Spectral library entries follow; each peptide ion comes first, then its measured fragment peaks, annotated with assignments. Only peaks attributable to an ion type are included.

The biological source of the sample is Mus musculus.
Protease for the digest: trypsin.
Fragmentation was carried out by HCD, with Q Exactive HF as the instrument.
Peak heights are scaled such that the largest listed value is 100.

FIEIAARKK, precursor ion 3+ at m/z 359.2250
- 102.055   8 immonium E
- 120.081   100 immonium F
- 129.102   38 y1-H2O
- 130.087   22 y1-NH3
- 147.113   36 y1
- 233.165   27 a2
- 343.736   5 y6^2
- 399.253   29 y7-H2O^2
- 408.258   9 y7^2
- 464.798   6 y8^2
- 502.344   10 y4
- 573.384   33 y5
- 686.464   13 y6
- 815.510   7 y7
Conf.: very high

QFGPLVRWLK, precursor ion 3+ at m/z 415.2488
- 101.071   6 a1
- 120.081   100 immonium F
- 127.087   6 int(GP-CO)
- 129.102   18 y1-H2O
- 130.086   16 y1-NH3
- 147.113   22 y1
- 155.081   6 int(GP)
- 248.139   5 a2
- 258.124   8 b2-H2O
- 259.106   7 b2-NH3
- 260.197   3 y2
- 276.134   5 b2
- 304.532   3 y7^3
- 315.145   3 b3-H2O
- 351.226   3 y5^2
- 390.729   5 b7-H2O^2
- 407.766   5 y6^2
- 409.244   12 prec-H2O^3
- 456.295   11 y7^2
- 483.765   4 b8-H2O^2
- 484.806   21 y8^2
- 540.312   3 b9-H2O^2
- 549.318   3 b9^2
- 602.380   4 y4
- 701.446   8 y5
- 814.530   6 y6
Conf.: very high

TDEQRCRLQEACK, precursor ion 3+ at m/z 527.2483
- 101.072   8 immonium Q
- 129.102   100 y1-H2O
- 130.087   46 y1-NH3
- 147.113   60 y1
- 189.087   12 a2
- 217.081   20 b2
- 250.122   18 y2
- 321.159   14 y3
- 412.212   16 y10^3
- 455.224   38 y11^3
- 521.576   27 prec-NH3^3
- 565.776   20 b9^2
- 612.276   12 b5-H2O
- 617.803   24 y10^2
- 665.813   50 b11^2
- 673.814   24 y11-NH3^2
- 674.320   38 y6-NH3
- 717.318   55 b12^2
- 731.331   13 y12-NH3^2
Conf.: very high

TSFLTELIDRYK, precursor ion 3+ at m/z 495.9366
- 102.056   5 immonium E
- 120.081   100 immonium F
- 129.102   11 y1-H2O
- 130.086   8 y1-NH3
- 136.076   7 immonium Y
- 147.113   15 y1
- 161.092   85 a2
- 171.076   4 b2-H2O
- 187.143   5 int(LT-CO)
- 189.087   37 b2
- 197.128   14 int(LT-H2O)
- 203.102   9 int(TE-CO)
- 207.113   34 int(SF-CO)
- 215.139   18 int(LT)
- 231.097   25 int(TE)
- 233.165   47 int(FL-CO)
- 235.107   22 int(SF)
- 261.160   24 int(FL)
- 318.145   11 b3-H2O
- 326.171   9 int(LTE-H2O)
- 344.181   16 int(LTE)
- 348.192   7 int(SFL)
- 362.207   6 int(FLT)
- 404.238   7 y6^2
- 459.752   6 y7-H2O^2
- 466.277   27 y3
- 468.758   8 y7^2
- 510.279   5 y8-H2O^2
- 519.285   46 y8^2
- 566.818   11 y9-H2O^2
- 575.826   28 y9^2
- 581.302   45 y4
- 649.367   19 y10^2
- 676.371   5 y5-H2O
- 692.879   10 y11^2
- 694.389   59 y5
- 807.471   46 y6
- 936.505   27 y7
- 1019.543   6 y8-H2O
- 1037.563   59 y8
- 1150.644   10 y9
Conf.: very high

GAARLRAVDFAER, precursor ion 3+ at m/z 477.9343
- 101.071   28 a2
- 102.055   18 immonium E
- 112.087   10 immonium R-NH3
- 120.081   79 immonium F
- 129.066   25 b2
- 175.119   55 y1
- 235.146   22 b5^2
- 313.197   13 b6^2
- 375.198   12 y3
- 455.764   100 b9^2
- 472.258   11 prec-NH3^3
- 472.592   16 prec-NH3^3 M+1
- 482.259   18 y8^2
- 522.267   60 y4
- 529.294   13 b10^2
- 538.801   33 y9^2
- 564.817   18 b11^2
- 608.339   19 y10-NH3^2
- 629.340   33 b12^2
- 637.290   31 y5
- 643.860   68 y11-NH3^2
- 679.394   16 b7-NH3
- 807.403   13 y7
Conf.: very high